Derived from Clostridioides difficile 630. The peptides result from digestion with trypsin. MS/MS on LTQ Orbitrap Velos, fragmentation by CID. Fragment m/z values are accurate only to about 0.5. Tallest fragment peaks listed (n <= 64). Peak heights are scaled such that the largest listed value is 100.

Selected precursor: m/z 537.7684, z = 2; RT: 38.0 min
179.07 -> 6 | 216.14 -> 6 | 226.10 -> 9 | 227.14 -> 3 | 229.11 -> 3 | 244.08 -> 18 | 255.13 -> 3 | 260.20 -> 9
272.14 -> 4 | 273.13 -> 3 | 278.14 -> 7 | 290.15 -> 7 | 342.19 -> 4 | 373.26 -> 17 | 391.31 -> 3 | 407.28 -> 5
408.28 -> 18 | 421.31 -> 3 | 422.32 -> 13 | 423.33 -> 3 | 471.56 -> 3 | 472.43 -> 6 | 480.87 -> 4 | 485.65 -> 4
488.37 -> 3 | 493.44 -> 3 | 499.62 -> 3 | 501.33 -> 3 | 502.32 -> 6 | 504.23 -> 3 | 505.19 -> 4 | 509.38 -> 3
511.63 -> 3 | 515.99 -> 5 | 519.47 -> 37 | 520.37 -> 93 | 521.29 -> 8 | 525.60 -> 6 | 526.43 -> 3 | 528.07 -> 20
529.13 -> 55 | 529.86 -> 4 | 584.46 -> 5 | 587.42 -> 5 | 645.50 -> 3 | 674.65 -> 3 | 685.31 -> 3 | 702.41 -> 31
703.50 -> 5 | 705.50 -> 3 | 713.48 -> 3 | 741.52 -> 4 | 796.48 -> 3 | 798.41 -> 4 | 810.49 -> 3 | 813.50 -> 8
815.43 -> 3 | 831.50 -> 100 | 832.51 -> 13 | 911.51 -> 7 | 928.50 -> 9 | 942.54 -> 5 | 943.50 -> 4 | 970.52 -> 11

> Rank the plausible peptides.
NEEDDVLIK
Confidence: high

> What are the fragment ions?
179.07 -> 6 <?> | 216.14 -> 6 <a2> | 226.10 -> 9 <b2-H2O> | 227.14 -> 3 <?> | 229.11 -> 3 <?> | 244.08 -> 18 <b2> | 255.13 -> 3 <?> | 260.20 -> 9 <y2>
272.14 -> 4 <?> | 273.13 -> 3 <?> | 278.14 -> 7 <?> | 290.15 -> 7 <?> | 342.19 -> 4 <?> | 373.26 -> 17 <b3 or y3> | 391.31 -> 3 <?> | 407.28 -> 5 <?>
408.28 -> 18 <?> | 421.31 -> 3 <?> | 422.32 -> 13 <?> | 423.33 -> 3 <?> | 471.56 -> 3 <?> | 472.43 -> 6 <y4> | 480.87 -> 4 <?> | 485.65 -> 4 <?>
488.37 -> 3 <?> | 493.44 -> 3 <?> | 499.62 -> 3 <?> | 501.33 -> 3 <?> | 502.32 -> 6 <?> | 504.23 -> 3 <?> | 505.19 -> 4 <?> | 509.38 -> 3 <?>
511.63 -> 3 <?> | 515.99 -> 5 <?> | 519.47 -> 37 <?> | 520.37 -> 93 <?> | 521.29 -> 8 <?> | 525.60 -> 6 <?> | 526.43 -> 3 <?> | 528.07 -> 20 <?>
529.13 -> 55 <precursor-H2O^2+> | 529.86 -> 4 <?> | 584.46 -> 5 <?> | 587.42 -> 5 <y5> | 645.50 -> 3 <?> | 674.65 -> 3 <?> | 685.31 -> 3 <b6-NH3> | 702.41 -> 31 <y6>
703.50 -> 5 <y6 isotope> | 705.50 -> 3 <?> | 713.48 -> 3 <?> | 741.52 -> 4 <?> | 796.48 -> 3 <?> | 798.41 -> 4 <b7-NH3> | 810.49 -> 3 <?> | 813.50 -> 8 <y7-H2O>
815.43 -> 3 <b7> | 831.50 -> 100 <y7> | 832.51 -> 13 <y7 isotope> | 911.51 -> 7 <b8-NH3> | 928.50 -> 9 <b8> | 942.54 -> 5 <y8-H2O> | 943.50 -> 4 <?> | 970.52 -> 11 <?>

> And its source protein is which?
Ribosomal protein L11 methyltransferase (prmA, Q182D8), residues 60 to 68.

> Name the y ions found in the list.
y2, y4, y5, y6 and y7.

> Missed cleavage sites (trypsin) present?
The peptide contains none.

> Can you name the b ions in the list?
b2, b7 and b8.